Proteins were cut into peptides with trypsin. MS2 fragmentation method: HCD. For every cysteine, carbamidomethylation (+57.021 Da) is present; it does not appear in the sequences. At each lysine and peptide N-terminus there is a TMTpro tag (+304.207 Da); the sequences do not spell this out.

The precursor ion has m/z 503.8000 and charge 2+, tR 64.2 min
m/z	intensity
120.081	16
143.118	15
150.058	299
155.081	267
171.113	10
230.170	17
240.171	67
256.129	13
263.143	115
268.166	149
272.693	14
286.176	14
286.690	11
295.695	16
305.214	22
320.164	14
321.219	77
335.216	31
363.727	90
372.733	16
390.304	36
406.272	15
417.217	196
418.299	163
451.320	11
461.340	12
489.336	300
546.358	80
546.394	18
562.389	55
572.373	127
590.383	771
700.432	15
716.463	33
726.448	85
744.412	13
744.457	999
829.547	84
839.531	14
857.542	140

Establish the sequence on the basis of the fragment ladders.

For precursor m/z 503.8000 and charge 2+: neutral mass 1005.585 Da.

Here is the y series, read from the C-terminus and starting from water plus a proton (19.018):
y1 150.058: +131.040 = M
y2 263.143: +113.085 = L/I
y3 320.164: +57.021 = G
y4 417.217: +97.053 = P
Between the last y ion and the whole peptide (MH+): 589.38 = unidentified residues

Take a proton (1.007) as the start and read the b series from the N-terminus:
b1 418.299: +417.292 = L/I with the terminal +304.21
b2 489.336: +71.037 = A
b3 590.383: +101.047 = T
b5 744.457: +154.074 = a mass that would fit G + P
b6 857.542: +113.085 = L/I
What is left from the last b ion to MH+ less water: 131.04 = M

The assignment is LATPGLM, and calculation gives its mass as 1005.585 Da. The masses do not tell L from I, so that choice is not read from the ladders.

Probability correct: 99%
Fragment annotation:
- 143.118: internal GL-28
- 150.058: y1
- 155.081: internal PG
- 171.113: internal GL
- 256.129: internal TPG
- 263.143: y2
- 268.166: internal PGL
- 305.214: intact tag
- 320.164: y3
- 390.304: a1
- 417.217: y4
- 418.299: b1
- 461.340: a2
- 489.336: b2
- 562.389: a3
- 572.373: b3-18
- 590.383: b3
- 716.463: a5
- 726.448: b5-18
- 744.457: b5
- 829.547: a6
- 839.531: b6-18
- 857.542: b6